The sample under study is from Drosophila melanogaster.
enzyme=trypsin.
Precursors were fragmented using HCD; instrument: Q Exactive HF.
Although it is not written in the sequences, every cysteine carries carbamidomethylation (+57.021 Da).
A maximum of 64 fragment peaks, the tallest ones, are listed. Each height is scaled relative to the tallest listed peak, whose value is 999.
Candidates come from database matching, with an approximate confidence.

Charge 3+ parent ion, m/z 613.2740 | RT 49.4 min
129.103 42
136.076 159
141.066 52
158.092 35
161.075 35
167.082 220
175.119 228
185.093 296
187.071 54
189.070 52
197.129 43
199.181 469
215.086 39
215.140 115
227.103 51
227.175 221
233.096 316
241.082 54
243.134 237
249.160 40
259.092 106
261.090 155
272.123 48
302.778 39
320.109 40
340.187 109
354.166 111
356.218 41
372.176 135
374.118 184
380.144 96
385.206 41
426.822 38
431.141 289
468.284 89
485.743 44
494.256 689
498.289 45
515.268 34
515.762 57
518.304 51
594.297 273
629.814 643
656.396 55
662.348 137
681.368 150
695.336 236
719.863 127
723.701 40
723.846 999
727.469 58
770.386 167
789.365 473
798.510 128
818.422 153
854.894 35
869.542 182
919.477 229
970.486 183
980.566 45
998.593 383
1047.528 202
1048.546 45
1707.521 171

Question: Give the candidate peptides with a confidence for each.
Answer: {"EMMGMAAEPGREELMR": "very strong, 99%"}

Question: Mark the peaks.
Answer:
- y1, 175.119
- y8^2, 494.256
- y10^2, 594.297
- y11^2, 629.814
- y12^2, 695.336
- y13^2, 723.846
- y14^2, 789.365
- y15^2, 854.894
- b2, 261.090
- y1-NH3, 158.092
- y8-NH3, 970.486
- y8-NH3^2, 485.743
- b3-H2O, 374.118
- b4-H2O, 431.141
- a2, 233.096
- MG-CO internal, 161.075
- MG internal, 189.070
- EL-CO internal, 215.140
- EP internal, 227.103
- EE-H2O internal, 241.082
- EL internal, 243.134
- EE internal, 259.092
- AAE internal, 272.123
- MMG internal, 320.109
- EEL-H2O internal, 354.166
- EEL internal, 372.176
Likely interfering peptide: LLEAAIPELKK, charge 2, m/z 612.88; its peaks: b2 227.175, b3 356.218, b5 498.289, y6 727.469, y7 798.510, y8 869.542, y9 998.593